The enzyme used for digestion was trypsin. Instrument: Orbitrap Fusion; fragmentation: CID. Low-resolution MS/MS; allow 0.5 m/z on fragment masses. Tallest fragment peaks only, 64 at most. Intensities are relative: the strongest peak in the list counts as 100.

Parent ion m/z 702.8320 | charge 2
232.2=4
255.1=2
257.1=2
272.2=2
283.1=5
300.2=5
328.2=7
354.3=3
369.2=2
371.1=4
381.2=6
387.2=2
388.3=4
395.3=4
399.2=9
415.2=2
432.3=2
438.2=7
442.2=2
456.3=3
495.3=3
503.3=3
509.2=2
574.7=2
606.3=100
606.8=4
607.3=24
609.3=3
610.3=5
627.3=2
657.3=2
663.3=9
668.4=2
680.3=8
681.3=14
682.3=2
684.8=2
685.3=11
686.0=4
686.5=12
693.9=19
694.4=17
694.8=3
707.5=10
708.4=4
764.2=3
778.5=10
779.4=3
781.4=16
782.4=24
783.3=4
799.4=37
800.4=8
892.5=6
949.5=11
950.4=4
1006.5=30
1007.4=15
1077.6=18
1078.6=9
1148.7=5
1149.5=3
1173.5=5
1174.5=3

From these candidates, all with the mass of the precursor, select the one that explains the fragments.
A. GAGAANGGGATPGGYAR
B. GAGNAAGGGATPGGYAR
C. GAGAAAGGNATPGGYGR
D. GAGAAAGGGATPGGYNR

C fits best. How many b and y ions does each candidate match? 8 for A, 5 for B, 21 for C and 15 for D.

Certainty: 0.99
Ion assignments:
232.2,y2
257.1,b4
300.2,a5
328.2,b5
371.1,a6
381.2,b6-H2O
395.3,y3
399.2,b6
438.2,b7-H2O
456.3,b7
495.3,b8-H2O
509.2,y5
606.3,y6
609.3,b9-H2O
627.3,b9
680.3,b10-H2O
681.3,b10-NH3
682.3,b10-NH3 iso1
693.9,precursor-H2O^2
707.5,y7
708.4,y7 iso1
778.5,y8
779.4,y8 iso1
781.4,b11-H2O
782.4,b11-NH3
783.3,b11-NH3 iso1
799.4,b11
800.4,b11 iso1
892.5,y9
949.5,y10
950.4,y10 iso1
1006.5,y11
1007.4,y11 iso1
1077.6,y12
1078.6,y12 iso1
1148.7,y13
1149.5,y13 iso1
1173.5,b15
1174.5,b15 iso1